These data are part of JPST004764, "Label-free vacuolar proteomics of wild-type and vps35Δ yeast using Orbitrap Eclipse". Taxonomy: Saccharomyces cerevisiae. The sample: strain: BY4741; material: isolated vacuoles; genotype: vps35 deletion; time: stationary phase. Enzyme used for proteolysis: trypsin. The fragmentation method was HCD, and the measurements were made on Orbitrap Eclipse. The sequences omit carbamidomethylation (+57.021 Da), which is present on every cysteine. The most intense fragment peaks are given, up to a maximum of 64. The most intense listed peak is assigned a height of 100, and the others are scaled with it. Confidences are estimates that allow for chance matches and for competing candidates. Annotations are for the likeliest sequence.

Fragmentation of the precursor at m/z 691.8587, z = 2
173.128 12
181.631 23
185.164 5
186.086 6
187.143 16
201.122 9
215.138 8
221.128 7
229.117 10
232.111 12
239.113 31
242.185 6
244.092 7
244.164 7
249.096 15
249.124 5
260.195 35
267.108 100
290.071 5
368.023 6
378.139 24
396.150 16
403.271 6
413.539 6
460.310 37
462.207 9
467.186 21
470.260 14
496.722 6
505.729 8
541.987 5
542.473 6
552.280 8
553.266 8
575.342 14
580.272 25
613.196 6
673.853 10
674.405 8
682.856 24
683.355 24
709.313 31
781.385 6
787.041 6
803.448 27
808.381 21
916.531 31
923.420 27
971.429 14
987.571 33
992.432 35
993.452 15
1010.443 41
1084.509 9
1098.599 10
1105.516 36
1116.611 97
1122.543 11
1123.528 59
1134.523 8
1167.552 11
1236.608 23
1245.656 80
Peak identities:
173.128	SL-CO internal
201.122	SL internal
229.117	EV internal
239.113	a2
242.185	y2-H2O
249.096	b2-H2O
260.195	y2
267.108	b2
378.139	b3-H2O
396.150	b3
460.310	y4
462.207	b8++
467.186	b4
496.722	b9-H2O++
505.729	b9++
553.266	b10-H2O++
575.342	y5
580.272	b5
674.405	y6
682.856	precursor-H2O++
683.355	precursor-NH3++
709.313	b6
803.448	y7
808.381	b7
916.531	y8
987.571	y9
992.432	b9-H2O
1010.443	b9
1098.599	y10-H2O
1105.516	b10-H2O
1116.611	y10
1123.528	b10
1236.608	b11
1245.656	y11
Candidate: HEEALEVDSLIK
ID confidence: almost certain
Close rivals: nothing close
Modifications: none | Error: -4.4 ppm | Share of listed intensity explained: 78% | Bond coverage: 11 of 11 | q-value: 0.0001 | Organism: Saccharomyces cerevisiae | Precursor neutral mass: 1381.703 Da | Residues the ladder does not order: none